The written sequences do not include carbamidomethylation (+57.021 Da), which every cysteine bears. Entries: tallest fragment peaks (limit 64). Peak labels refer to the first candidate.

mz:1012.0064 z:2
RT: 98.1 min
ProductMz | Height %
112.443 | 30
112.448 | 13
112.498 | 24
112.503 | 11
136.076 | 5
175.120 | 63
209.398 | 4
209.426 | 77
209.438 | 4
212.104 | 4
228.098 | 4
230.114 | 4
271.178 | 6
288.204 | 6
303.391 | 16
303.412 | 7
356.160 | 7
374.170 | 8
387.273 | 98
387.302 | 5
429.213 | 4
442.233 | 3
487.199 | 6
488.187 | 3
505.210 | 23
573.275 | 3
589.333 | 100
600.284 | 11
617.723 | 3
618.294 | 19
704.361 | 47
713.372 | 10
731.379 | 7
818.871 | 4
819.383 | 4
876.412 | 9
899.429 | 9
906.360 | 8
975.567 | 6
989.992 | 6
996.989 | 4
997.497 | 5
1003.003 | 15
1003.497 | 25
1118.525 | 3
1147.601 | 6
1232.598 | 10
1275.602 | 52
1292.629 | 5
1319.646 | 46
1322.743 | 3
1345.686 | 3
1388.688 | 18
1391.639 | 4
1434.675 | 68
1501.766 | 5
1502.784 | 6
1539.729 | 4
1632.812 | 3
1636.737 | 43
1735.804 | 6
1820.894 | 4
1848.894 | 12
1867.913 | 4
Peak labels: 136.076 (Imm-Y), 175.120 (y1), 212.104 (int TQ-H2O), 228.098 (b3-H2O), 230.114 (int TQ), 271.178 (y2-NH3), 288.204 (y2), 356.160 (b4-H2O), 374.170 (b4), 387.273 (y3), 487.199 (b5-H2O), 488.187 (b5-NH3), 505.210 (b5), 589.333 (y5), 600.284 (b6-H2O), 618.294 (b6), 704.361 (y6), 713.372 (b7-H2O), 731.379 (b7), 818.871 (b15²⁺), 819.383 (y7), 876.412 (y8), 1003.003 (precursor-H2O²⁺), 1003.497 (precursor-NH3²⁺), 1147.601 (b10), 1275.602 (y11-NH3), 1292.629 (y11), 1319.646 (b12), 1388.688 (y12-NH3), 1434.675 (b13), 1501.766 (y13-NH3), 1632.812 (y14-NH3), 1636.737 (b15), 1735.804 (b16), 1820.894 (a17), 1848.894 (b17)
First choice: SGTQMILPYRGDDSDVIR (confidence 0.99)
Modified residues: none
Molecular formula: C85H139N25O30S
Precursor error: +7.0 ppm
Explained intensity: 73%
Backbone bonds with an ion: 11 of 17
Observed mass: 2021.998 Da
Order not shown by the fragments: S1-Q4, P8-R10, S14-D15

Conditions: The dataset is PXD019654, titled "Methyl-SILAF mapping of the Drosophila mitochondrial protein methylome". Sample source (organism): Drosophila melanogaster. Proteins were subjected to digestion with trypsin. Which fragmentation method? HCD.